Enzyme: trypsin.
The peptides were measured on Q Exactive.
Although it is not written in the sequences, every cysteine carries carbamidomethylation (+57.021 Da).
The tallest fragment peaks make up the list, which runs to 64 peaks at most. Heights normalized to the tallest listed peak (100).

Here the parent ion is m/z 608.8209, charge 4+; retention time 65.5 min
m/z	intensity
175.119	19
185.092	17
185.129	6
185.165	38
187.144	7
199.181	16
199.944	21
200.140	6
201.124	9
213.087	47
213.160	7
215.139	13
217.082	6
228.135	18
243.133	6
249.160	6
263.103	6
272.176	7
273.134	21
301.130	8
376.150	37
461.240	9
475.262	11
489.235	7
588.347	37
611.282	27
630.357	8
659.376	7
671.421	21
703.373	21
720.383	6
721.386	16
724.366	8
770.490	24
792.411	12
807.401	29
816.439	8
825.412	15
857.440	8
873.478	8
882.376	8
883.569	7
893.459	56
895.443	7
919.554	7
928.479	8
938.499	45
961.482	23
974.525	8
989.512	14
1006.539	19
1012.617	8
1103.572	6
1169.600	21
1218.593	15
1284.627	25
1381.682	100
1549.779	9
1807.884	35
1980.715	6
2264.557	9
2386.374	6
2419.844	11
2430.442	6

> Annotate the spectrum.
792.411 is y7+; 893.459 is y8+ +T; 1006.539 is y9+ +L; 1169.600 is y10+ +Y; 1284.627 is y11+ +D; 1381.682 is y12+ +P; 611.282 is b5+; 724.366 is b6+ +L; 825.412 is b7+ +T; 938.499 is b8+ +L; 659.376 is y6-H2O+; 989.512 is y9-NH3+; 807.401 is b7-H2O+; 376.150 is int. PDY; 489.235 is int. IPDY

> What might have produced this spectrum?
KFGYDLTLIPDYLTDEATTKK
Match probability: 99%

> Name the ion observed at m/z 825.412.
It is b7+ at m/z 825.412: the first 7 residues (KFGYDLT), charge 1+.

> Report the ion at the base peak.
m/z 1381.682 represents y12+, namely the last 12 residues (PDYLTDEATTKK), charge 1+.

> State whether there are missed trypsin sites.
Missed sites: 2, after K1 and K20.